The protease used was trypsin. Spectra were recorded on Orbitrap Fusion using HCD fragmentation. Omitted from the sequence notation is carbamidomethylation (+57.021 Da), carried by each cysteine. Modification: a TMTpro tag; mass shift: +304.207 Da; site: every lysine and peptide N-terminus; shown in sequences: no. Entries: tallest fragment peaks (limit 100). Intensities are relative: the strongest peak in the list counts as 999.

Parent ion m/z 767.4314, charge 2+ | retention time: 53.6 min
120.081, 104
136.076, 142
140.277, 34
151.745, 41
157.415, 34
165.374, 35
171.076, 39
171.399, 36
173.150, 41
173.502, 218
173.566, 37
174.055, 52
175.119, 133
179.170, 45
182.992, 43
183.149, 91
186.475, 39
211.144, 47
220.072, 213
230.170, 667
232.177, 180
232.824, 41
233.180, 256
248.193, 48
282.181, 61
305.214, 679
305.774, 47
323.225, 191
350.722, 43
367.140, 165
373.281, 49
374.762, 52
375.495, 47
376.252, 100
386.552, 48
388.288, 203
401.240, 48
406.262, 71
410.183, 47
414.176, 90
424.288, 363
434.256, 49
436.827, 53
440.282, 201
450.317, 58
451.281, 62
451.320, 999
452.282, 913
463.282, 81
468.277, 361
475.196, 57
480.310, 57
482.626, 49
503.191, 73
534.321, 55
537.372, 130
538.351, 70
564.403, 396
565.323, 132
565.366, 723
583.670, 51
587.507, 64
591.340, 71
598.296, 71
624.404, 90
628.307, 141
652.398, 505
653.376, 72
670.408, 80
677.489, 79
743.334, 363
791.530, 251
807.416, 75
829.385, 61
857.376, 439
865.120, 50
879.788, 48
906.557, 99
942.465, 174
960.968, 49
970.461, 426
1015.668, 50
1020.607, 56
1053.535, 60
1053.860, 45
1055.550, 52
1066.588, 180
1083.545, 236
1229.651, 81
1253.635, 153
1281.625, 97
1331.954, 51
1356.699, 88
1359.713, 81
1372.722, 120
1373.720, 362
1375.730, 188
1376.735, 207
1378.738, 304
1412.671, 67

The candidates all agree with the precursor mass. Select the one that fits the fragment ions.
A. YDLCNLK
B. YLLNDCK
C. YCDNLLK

C = YCDNLLK. In terms of matched b and y ions, the counts are 6 for A, 4 for B and 12 for C.

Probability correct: 0.99
Fragment annotation: 451.320 -> y1+, 564.403 -> y2+, 677.489 -> y3+, 791.530 -> y4+, 906.557 -> y5+, 1066.588 -> y6+, 468.277 -> b1+, 628.307 -> b2+, 743.334 -> b3+, 857.376 -> b4+, 970.461 -> b5+, 1083.545 -> b6+, 440.282 -> a1+, 829.385 -> a4+, 942.465 -> a5+, 1055.550 -> a6+, 503.191 -> int. CDNL, 136.076 -> immonium Y, 305.214 -> intact tag